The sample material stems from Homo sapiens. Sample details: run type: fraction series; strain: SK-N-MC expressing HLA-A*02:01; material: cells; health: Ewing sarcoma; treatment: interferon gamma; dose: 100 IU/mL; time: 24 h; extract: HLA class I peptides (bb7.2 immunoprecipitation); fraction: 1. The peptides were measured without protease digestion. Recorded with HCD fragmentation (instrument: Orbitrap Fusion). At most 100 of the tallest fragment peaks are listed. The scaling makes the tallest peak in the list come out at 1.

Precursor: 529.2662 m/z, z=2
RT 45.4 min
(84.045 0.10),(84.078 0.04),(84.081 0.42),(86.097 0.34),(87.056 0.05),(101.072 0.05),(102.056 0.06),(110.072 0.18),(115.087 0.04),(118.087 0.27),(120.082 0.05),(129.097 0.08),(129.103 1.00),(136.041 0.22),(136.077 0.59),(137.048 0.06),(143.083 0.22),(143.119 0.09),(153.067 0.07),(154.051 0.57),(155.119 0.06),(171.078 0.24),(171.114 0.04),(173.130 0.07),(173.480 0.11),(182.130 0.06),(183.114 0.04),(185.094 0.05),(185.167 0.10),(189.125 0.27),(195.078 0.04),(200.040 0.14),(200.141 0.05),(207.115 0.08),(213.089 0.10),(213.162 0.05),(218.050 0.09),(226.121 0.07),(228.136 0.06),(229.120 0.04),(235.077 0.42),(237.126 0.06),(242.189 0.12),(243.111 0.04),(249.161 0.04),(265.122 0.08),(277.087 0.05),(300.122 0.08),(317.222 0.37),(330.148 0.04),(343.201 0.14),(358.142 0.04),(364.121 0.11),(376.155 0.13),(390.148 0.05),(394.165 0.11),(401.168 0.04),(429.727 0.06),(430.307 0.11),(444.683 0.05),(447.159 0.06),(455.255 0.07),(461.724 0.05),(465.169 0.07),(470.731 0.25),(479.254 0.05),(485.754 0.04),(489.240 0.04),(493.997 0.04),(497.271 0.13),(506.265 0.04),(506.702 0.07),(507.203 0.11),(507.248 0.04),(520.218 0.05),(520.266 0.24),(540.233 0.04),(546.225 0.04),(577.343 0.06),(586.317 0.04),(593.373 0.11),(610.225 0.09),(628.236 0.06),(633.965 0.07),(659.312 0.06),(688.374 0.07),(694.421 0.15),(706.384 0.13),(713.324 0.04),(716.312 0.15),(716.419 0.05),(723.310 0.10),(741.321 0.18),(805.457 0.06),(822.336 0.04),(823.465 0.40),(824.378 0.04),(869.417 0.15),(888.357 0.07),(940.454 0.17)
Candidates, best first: {"SM[Oxidation]ETYLKAV": 0.99}
Formula: C46H76N10O16S
Calculated monoisotopic mass: 1056.5161 Da
Error: +1.6 ppm
Cleavages seen: 8 of 8
From protein: Iron-responsive element-binding protein 2 (IREB2, P48200)
Neutral mass: 1056.518 Da
Order not shown by the fragments: none
Explained peaks:
ion	m/z
E-H2O immonium	84.045
K-NH3 immonium	84.081
L/I immonium	86.097
E immonium	102.056
y1	118.087
Y immonium	136.077
b2-CH4SO	171.078
y2-H2O	171.114
y2	189.125
b2	235.077
b3-CH4SO	300.122
y3	317.222
b3	364.121
internal-ETY-H2O	376.155
internal-ETY	394.165
b4-CH4SO	401.168
y4	430.307
b4-H2O	447.159
b8-H2O(2+)	461.724
b4	465.169
b8(2+)	470.731
y8(2+)	485.754
prec-CH4SO(2+)	497.271
internal-ETYL	507.248
prec-H2O(2+)	520.266
y5	593.373
b5-H2O	610.225
b5	628.236
y6	694.421
a6	713.324
b6-H2O	723.310
b6	741.321
y7-H2O	805.457
y7	823.465
b7	869.417
b8	940.454